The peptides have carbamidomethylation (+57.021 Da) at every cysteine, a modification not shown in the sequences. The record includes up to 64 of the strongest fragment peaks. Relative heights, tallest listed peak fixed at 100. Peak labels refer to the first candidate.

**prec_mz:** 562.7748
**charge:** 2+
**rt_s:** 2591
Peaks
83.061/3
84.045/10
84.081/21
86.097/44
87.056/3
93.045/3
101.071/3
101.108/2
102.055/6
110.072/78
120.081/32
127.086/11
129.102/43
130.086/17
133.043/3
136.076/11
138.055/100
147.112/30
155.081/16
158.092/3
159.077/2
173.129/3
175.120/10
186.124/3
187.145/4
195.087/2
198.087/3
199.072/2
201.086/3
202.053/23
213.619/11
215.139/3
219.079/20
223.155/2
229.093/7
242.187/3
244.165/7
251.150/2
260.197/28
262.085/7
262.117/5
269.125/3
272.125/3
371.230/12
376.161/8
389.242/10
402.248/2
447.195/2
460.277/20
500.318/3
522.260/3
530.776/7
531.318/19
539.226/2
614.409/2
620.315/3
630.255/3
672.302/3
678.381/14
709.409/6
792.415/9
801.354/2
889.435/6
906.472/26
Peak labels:
147.112: y1
260.197: y2
389.242: y3
460.277: y4
531.318: y5
678.381: y6
792.415: y7
906.472: y8
219.079: b2
129.102: y1-H2O
130.086: y1-NH3
242.187: y2-H2O
371.230: y3-H2O
889.435: y8-NH3
155.081: b2-CH4SO
269.125: b3-CH4SO
801.354: b8-CH4SO
530.776: precursor-CH4SO++
272.125: int. AAE
376.161: int. NNF
447.195: int. NNFA
84.045: immonium E-H2O
84.081: immonium K-NH3
86.097: immonium L/I
87.056: immonium N
101.108: immonium K
102.055: immonium E
120.081: immonium F
Best candidate: AM(ox)NNFAAELK
Chance of being right: 99%
Theoretical neutral mass: 1123.5332 Da | Precursor mass error: +1.6 ppm | Matched intensity: 55% | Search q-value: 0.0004 | Protein: NTR domain-containing protein (DPMN_172131, A0A9D4E2J1) | Taxon: Dreissena polymorpha | Order taken from the database: A1-M2

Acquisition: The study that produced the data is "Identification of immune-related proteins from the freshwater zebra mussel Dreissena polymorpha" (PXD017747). The sample comes from Dreissena polymorpha. Proteins were cut into peptides with trypsin. Tandem mass spectra were obtained on Q Exactive HF.